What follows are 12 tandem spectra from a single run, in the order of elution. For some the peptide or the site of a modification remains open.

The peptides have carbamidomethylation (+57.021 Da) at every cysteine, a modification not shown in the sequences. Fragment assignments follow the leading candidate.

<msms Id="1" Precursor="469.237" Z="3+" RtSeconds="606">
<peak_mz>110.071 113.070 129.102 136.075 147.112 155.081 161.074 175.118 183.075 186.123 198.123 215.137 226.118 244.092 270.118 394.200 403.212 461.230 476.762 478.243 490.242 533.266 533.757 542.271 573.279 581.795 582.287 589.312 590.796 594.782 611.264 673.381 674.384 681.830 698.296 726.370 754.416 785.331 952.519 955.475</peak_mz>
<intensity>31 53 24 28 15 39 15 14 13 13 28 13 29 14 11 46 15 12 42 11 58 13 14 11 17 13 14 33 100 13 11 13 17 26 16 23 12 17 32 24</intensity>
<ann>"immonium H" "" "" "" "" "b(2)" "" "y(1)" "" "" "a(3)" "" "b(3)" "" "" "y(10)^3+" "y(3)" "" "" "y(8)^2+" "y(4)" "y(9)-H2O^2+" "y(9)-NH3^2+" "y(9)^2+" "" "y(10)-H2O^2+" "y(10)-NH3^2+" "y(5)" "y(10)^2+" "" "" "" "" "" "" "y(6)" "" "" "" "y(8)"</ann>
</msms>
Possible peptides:
  AT[Dehydrated]APQTQHVSPMR [fairly high, 85%]

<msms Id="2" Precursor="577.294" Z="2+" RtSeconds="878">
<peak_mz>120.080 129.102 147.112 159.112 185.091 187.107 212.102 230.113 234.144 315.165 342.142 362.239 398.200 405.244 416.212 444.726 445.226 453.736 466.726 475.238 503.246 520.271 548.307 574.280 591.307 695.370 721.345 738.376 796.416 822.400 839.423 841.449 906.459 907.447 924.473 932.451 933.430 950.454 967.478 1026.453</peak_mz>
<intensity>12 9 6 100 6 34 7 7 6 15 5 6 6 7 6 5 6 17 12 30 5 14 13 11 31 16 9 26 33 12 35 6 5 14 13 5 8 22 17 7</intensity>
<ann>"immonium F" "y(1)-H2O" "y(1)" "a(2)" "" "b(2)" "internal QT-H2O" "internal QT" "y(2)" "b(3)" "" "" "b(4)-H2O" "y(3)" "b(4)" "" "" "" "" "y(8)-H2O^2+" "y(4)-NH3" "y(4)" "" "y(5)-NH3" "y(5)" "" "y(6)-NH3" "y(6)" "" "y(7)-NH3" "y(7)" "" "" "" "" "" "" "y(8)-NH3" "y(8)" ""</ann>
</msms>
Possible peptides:
  SVQTFADK[Carbamyl]SK [fairly high, 90%]

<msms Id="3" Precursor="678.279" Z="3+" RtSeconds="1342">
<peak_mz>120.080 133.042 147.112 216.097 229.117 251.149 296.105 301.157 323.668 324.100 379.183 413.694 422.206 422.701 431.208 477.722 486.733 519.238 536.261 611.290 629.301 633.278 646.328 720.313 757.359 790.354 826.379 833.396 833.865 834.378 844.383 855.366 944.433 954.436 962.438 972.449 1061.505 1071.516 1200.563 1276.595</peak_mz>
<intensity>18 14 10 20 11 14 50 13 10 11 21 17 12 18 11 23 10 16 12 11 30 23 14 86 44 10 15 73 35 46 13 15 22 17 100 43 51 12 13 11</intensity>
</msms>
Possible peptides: unknown

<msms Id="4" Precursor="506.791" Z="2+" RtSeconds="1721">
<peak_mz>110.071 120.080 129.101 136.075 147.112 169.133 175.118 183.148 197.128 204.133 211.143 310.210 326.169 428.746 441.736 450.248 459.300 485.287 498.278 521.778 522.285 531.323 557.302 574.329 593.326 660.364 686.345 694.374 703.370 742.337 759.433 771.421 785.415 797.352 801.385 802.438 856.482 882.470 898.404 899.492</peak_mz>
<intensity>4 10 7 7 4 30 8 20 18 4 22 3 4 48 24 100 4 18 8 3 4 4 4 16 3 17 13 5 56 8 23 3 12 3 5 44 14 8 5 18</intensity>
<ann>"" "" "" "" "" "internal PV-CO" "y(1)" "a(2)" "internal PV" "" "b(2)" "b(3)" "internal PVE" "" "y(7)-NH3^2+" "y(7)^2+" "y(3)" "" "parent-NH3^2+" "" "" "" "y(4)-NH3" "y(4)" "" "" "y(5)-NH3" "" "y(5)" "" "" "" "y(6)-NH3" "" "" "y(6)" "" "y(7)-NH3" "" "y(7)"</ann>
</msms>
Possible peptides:
  LPVEDK[Carbamyl]IR [fairly high, 90%]

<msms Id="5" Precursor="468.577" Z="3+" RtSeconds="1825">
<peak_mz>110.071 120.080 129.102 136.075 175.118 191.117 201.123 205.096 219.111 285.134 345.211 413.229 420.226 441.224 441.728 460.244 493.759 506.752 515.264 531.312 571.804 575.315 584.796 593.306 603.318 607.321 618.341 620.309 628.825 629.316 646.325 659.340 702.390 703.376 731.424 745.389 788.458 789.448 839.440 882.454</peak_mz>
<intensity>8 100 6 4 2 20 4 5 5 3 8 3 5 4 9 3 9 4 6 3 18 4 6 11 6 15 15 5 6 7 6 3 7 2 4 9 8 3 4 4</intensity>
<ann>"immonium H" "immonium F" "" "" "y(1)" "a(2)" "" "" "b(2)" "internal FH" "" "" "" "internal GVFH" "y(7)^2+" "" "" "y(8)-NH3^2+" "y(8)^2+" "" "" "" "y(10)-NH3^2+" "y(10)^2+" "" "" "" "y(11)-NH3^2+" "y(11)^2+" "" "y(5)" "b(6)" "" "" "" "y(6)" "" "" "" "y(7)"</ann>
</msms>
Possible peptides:
  FAGVFHVEK[Carbamyl]NGR [low, 50%]
  [Carbamyl]-FAGVFHVEKNGR [very low, 15%]
The doubt is over which residue is modified.

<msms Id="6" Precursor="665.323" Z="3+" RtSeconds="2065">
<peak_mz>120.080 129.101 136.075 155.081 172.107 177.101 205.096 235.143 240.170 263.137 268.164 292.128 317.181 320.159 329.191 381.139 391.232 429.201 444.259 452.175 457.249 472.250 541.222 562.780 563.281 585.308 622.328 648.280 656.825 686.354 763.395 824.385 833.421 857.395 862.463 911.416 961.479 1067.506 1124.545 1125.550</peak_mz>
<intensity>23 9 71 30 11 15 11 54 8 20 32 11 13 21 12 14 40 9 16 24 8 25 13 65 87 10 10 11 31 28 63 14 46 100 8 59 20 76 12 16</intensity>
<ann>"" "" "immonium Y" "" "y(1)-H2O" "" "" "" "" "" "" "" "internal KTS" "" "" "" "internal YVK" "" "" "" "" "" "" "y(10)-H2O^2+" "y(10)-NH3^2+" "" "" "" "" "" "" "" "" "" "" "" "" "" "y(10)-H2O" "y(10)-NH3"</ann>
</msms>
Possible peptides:
  SWHDVQVSSAYVKTSEK[Carbamyl] [very low, 30%]

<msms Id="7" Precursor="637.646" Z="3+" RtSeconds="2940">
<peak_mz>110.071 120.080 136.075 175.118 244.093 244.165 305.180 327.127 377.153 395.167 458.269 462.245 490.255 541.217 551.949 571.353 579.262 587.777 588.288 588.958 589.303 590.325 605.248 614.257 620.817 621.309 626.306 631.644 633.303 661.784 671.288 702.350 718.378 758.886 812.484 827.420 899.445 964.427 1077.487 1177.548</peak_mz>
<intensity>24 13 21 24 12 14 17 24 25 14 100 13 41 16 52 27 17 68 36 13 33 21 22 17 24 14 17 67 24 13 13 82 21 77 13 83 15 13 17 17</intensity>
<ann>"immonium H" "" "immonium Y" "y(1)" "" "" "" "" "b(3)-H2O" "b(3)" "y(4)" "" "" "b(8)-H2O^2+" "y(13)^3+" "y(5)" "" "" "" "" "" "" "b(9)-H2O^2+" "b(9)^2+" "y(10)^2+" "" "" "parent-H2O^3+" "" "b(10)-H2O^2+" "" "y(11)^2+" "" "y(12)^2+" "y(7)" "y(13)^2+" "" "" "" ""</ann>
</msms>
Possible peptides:
  EQHLYYQDQLLPVSR, carrying a sodium ion in place of a proton (+21.982 Da) at an undetermined site [fairly high, 90%]

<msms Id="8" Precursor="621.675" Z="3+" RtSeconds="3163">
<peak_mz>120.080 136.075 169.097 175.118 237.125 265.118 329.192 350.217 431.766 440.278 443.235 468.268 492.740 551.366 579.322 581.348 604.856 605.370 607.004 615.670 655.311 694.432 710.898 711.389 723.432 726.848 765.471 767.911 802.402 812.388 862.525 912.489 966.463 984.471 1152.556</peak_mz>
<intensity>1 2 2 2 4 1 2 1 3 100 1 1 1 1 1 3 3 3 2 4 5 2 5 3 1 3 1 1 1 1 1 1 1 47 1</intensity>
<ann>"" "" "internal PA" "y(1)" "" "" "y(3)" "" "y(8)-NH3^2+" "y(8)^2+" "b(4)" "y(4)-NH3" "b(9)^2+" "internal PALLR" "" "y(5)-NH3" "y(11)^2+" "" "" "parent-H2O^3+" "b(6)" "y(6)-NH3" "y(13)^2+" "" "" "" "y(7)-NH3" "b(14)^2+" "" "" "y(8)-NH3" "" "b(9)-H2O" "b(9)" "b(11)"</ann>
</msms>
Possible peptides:
  ATNRPDTLDPALLRPGR [fairly high, 90%]
Peptide ends: one end was not made by the enzyme

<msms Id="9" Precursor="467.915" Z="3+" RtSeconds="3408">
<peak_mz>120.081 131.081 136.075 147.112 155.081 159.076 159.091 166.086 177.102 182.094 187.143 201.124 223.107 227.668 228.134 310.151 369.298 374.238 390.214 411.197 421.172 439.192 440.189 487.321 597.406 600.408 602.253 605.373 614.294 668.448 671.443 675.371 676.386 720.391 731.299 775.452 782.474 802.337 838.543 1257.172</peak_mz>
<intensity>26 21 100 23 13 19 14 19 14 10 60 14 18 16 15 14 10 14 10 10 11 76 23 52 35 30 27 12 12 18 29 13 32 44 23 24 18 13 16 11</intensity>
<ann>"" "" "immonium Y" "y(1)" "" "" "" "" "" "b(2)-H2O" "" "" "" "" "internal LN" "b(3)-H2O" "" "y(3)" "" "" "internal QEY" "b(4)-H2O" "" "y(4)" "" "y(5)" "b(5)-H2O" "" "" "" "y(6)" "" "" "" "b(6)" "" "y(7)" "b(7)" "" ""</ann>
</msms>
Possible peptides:
  QAQEYE[Dehydrated]ALLNIK [medium, 75%]
  QAQE[Dehydrated]YEALLNIK [very low, 15%]
The doubt is over which residue is modified.

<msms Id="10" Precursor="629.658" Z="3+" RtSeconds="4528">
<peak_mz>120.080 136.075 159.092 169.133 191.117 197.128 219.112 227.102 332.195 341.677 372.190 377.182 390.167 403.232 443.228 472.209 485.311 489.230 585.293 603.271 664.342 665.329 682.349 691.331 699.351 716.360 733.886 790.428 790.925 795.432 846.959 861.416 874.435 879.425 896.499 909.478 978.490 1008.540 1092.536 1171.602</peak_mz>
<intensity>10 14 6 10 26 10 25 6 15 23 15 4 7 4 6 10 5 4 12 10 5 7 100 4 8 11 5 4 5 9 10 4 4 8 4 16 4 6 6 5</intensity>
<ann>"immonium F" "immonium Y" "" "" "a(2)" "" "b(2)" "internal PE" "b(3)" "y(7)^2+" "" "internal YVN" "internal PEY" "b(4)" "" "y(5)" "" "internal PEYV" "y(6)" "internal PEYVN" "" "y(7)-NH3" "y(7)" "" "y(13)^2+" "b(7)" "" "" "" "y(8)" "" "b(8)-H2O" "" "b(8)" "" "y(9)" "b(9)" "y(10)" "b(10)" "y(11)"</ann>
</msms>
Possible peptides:
  AFLASPEYVNLPIN[Ammonia-loss]GNGK [very low, 35%]
  AFLASPEYVNLPINGN[Ammonia-loss]GK [very low, 35%]
The doubt is over which residue is modified.

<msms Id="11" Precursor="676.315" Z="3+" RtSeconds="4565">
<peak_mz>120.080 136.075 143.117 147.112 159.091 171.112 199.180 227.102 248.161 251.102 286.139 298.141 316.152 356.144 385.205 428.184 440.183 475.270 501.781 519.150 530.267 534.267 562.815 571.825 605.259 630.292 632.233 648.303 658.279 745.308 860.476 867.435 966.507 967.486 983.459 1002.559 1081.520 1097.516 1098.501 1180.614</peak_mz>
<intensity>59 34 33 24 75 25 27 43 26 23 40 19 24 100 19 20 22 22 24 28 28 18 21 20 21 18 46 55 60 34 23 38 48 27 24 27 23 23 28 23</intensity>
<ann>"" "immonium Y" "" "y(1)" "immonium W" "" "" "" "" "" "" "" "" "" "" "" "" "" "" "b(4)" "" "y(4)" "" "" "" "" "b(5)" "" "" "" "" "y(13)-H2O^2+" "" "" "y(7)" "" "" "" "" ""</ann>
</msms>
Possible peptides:
  CDENILWLDYK[Carbamyl]NICK [very low, 35%]

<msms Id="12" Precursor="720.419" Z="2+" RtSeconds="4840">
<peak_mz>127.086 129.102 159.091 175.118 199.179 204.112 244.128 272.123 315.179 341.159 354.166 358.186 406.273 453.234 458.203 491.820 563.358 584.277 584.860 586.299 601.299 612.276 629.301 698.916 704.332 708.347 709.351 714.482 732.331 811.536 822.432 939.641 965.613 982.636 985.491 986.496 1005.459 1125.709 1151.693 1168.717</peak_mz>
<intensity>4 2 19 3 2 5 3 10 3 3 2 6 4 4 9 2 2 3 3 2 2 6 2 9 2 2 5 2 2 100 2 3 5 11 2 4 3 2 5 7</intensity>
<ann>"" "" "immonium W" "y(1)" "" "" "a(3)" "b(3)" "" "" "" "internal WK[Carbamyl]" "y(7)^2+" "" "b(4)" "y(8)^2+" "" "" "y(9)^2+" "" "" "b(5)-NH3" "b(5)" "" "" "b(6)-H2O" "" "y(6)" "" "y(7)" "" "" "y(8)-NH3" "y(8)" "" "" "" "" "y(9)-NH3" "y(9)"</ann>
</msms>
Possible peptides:
  DGVWK[Carbamyl]PTLVILR [low, 40%]

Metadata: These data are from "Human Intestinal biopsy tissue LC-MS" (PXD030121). This one is from Homo sapiens. Sample details: material: colon biopsy tissue; clinical group: severe ulcerative colitis; treatment: none (no infliximab history). Digestion: trypsin. Tandem mass spectra were obtained on Orbitrap Exploris 480 by means of HCD fragmentation.